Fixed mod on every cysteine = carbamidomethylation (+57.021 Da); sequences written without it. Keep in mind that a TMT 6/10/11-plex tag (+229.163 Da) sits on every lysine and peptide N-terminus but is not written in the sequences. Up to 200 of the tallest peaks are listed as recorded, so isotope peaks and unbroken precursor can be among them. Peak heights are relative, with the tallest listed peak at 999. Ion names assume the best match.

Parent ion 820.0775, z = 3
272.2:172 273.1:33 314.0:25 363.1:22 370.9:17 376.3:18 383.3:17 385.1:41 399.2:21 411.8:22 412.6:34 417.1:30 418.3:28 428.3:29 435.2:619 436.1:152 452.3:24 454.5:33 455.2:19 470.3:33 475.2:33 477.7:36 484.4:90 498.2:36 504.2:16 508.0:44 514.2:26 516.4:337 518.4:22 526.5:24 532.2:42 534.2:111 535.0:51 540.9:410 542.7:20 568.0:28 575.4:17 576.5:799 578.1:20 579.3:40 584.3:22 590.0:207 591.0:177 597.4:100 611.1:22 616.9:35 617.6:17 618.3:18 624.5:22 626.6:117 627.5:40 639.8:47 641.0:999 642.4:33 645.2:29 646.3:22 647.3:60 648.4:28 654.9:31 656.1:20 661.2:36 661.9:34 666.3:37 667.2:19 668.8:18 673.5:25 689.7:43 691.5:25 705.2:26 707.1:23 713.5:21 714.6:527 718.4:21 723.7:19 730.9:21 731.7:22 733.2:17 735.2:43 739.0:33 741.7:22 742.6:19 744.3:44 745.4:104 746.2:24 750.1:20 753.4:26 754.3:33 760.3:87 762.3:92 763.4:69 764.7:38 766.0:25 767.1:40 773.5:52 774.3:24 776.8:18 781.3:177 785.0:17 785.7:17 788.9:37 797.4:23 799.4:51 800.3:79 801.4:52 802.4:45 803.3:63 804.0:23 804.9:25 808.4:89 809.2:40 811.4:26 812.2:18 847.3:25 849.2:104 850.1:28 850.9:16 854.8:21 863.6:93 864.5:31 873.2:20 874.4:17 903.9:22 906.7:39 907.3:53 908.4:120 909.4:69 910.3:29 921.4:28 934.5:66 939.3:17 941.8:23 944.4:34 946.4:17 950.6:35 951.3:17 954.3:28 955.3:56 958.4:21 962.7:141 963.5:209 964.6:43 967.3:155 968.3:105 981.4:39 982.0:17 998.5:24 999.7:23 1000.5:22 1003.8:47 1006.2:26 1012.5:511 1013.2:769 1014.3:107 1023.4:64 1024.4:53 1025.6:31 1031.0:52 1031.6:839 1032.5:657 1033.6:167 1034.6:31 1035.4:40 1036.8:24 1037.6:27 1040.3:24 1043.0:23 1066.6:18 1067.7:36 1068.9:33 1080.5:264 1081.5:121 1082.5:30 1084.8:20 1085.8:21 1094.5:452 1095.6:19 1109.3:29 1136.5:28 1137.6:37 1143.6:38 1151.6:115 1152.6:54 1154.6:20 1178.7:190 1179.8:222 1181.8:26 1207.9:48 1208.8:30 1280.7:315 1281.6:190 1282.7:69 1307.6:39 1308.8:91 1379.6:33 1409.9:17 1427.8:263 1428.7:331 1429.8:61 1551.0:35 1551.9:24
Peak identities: 272.2: y2; 435.2: y3; 534.2: y4; 762.3: y6; 863.6: y7; 934.5: y8; 1031.6: y9; 516.4: y9(2+); 1178.7: y10; 590.0: y10(2+); 1307.6: y11; 666.3: b4; 781.3: b5; 967.3: b6; 484.4: b6(2+); 1080.5: b7; 540.9: b7(2+); 1151.6: b8; 576.5: b8(2+); 1280.7: b9; 641.0: b9(2+); 1427.8: b10; 714.6: b10(2+); 849.2: b13(2+); 1012.5: b16(2+); 745.4: y6-NH3; 436.1: y3 13C; 667.2: b4 13C; 746.2: y6-NH3 13C; 864.5: y7 13C; 968.3: b6 13C; 1032.5: y9 13C; 1081.5: b7 13C; 1152.6: b8 13C; 1281.6: b9 13C
Rank 1: SYGEDWLAEFPATDLVYPR
Confidence: 99%
Molecular formula: C112[13C]4H165N24[15N]O34; Theoretical neutral mass: 2457.2055 Da; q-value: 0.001; Protein's organism: Paratrimastix pyriformis; Termini: one end was not made by the enzyme

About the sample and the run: Taxon: Paratrimastix pyriformis. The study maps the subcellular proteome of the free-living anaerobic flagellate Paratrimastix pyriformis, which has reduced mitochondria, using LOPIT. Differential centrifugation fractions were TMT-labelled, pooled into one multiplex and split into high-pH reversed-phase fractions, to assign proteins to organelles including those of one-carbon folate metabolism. Cleavage enzyme: trypsin. The measurements used Orbitrap Fusion as the mass spectrometer and CID for fragmentation. Expect fragment mass errors of up to 0.5 m/z.